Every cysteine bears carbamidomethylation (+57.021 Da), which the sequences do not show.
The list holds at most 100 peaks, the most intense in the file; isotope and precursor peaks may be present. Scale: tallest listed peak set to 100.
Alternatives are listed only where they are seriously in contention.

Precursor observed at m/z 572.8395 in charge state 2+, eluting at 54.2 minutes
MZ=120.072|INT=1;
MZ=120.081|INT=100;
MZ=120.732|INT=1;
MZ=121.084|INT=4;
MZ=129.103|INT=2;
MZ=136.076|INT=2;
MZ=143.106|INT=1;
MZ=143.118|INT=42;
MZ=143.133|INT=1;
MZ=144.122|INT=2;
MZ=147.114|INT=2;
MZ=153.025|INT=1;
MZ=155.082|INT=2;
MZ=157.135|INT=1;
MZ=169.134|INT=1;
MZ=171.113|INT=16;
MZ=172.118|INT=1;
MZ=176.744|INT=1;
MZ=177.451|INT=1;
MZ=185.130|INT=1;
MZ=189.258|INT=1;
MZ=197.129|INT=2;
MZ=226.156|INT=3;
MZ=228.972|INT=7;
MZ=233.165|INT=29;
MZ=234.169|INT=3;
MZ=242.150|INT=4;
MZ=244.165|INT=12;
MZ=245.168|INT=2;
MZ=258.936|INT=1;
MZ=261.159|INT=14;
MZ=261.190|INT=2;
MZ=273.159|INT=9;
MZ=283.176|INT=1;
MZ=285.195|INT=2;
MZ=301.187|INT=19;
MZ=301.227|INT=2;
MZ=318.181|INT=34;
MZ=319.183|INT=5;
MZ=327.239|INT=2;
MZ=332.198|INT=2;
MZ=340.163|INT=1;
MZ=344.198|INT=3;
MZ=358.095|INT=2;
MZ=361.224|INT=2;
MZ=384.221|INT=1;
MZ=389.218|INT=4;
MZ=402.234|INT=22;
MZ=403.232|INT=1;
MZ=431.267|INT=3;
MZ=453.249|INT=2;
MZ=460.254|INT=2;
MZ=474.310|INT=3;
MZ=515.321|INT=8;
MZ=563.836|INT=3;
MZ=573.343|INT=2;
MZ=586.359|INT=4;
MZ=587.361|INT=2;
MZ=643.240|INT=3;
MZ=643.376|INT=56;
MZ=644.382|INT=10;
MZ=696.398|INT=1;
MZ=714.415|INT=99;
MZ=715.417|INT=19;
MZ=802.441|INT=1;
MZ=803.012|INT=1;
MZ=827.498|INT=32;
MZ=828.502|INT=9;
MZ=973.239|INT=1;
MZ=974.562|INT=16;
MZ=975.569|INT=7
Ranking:
1) GIFLAGAITGPK (0.99)
Modified residues: none
Calculated monoisotopic mass: 1143.6652 Da
Error: -0.7 ppm
Bonds covered: 10 of 11
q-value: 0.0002
Residues the ladder does not order: G1-I2
Annotated peaks: 147.114 [y1]; 244.165 [y2]; 301.187 [y3]; 402.234 [y4]; 515.321 [y5]; 586.359 [y6]; 643.376 [y7]; 714.415 [y8]; 827.498 [y9]; 974.562 [y10]; 171.113 [b2]; 318.181 [b3]; 431.267 [b4]; 129.103 [y1-H2O]; 226.156 [y2-H2O]; 283.176 [y3-H2O]; 384.221 [y4-H2O]; 696.398 [y8-H2O]; 143.118 [a2]; 563.836 [parent-H2O²⁺]; 155.082 [internal GP]; 157.135 [internal LA-CO]; 185.130 [internal LA]; 233.165 [internal IF-CO]; 242.150 [internal LAG]; 261.159 [internal IF]; 332.198 [internal FLA]; 389.218 [internal FLAG]; 120.081 [immonium F]; 121.084 [immonium F 13C]; 144.122 [a2 13C]; 172.118 [b2 13C]; 234.169 [internal IF-CO 13C]; 245.168 [y2 13C]; 319.183 [b3 13C]; 587.361 [y6 13C]; 644.382 [y7 13C]; 715.417 [y8 13C]; 828.502 [y9 13C]; 975.569 [y10 13C]

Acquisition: The sample: organism: Metallosphaera javensis; material: whole cells; treatment: none (host monoculture). Protease for the digest: trypsin. Instrument used: Orbitrap Exploris 480. Fragmentation used: HCD.